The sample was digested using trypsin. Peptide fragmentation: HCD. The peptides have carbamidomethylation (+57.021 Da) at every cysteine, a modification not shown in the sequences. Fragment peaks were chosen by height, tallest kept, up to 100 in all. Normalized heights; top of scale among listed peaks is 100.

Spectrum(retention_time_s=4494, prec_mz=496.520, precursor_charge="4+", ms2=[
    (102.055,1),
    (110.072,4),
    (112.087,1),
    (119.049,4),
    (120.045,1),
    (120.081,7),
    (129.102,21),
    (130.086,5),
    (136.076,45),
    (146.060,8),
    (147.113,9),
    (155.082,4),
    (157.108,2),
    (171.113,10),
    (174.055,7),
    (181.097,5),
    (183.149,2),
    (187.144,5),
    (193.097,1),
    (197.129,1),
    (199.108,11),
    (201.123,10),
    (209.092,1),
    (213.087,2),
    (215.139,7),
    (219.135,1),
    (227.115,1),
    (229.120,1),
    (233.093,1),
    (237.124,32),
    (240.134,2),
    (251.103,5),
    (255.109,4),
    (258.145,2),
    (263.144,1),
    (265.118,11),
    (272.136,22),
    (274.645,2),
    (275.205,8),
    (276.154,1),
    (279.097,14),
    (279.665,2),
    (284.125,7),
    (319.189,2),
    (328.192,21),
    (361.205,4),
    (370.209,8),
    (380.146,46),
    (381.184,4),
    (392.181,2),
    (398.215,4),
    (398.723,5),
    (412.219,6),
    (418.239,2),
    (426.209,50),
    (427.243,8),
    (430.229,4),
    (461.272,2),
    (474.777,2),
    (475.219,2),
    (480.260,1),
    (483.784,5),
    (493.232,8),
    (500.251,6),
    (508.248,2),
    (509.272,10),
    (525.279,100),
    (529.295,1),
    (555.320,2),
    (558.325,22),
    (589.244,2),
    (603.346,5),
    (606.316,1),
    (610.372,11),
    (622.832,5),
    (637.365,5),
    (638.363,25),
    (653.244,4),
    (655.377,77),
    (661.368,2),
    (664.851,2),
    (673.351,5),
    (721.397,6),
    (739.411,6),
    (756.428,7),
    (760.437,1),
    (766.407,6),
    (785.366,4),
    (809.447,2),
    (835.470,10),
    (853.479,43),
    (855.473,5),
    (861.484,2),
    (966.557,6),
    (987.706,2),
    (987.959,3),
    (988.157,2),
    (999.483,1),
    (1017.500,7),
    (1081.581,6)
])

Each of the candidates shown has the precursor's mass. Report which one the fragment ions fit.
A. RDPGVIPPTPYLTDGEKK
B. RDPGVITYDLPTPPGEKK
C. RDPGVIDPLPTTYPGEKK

Option B. How many b and y ions does each candidate match? 9 for A, 25 for B and 12 for C.

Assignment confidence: 99%
Fragment ions: {"y1": 147.11, "y2": 275.21, "y4": 461.27, "y5": 558.33, "y5²⁺": 279.67, "y6": 655.38, "y6²⁺": 328.19, "y7": 756.43, "y8": 853.48, "y8²⁺": 427.24, "y9": 966.56, "y9²⁺": 483.78, "y10": 1081.58, "y10³⁺": 361.21, "y11²⁺": 622.83, "y12²⁺": 673.35, "b2": 272.14, "b4": 426.21, "b5": 525.28, "b5²⁺": 263.14, "b6": 638.36, "b7": 739.41, "b7²⁺": 370.21, "b9": 1017.50, "b12²⁺": 664.85, "y1-H2O": 129.10, "y1-NH3": 130.09, "y6-H2O": 637.37, "y6-H2O²⁺": 319.19, "y8-H2O": 835.47, "y8-H2O²⁺": 418.24, "y9-H2O²⁺": 474.78, "b2-NH3": 255.11, "b5-NH3": 508.25, "b7-H2O": 721.40, "b9-H2O": 999.48, "b9-H2O²⁺": 500.25, "a4": 398.22, "a6": 610.37, "int. PG": 155.08, "int. PT-CO": 171.11, "int. PT-H2O": 181.10, "int. IT-CO": 187.14, "int. IT-H2O": 197.13, "int. PT": 199.11, "int. DL-CO": 201.12, "int. DP": 213.09, "int. IT": 215.14, "int. DL": 229.12, "int. TY-CO": 237.12, "int. EK-H2O": 240.13, "int. YD-CO": 251.10, "int. EK": 258.15, "int. TY": 265.12, "int. YD": 279.10, "int. PGE": 284.13, "int. TYD": 380.15, "int. YDL": 392.18, "int. PGEK": 412.22, "int. ITYD": 493.23, "int. PPGEK": 509.27, "Imm-E": 102.06, "Imm-R-NH3": 112.09, "Imm-Y": 136.08}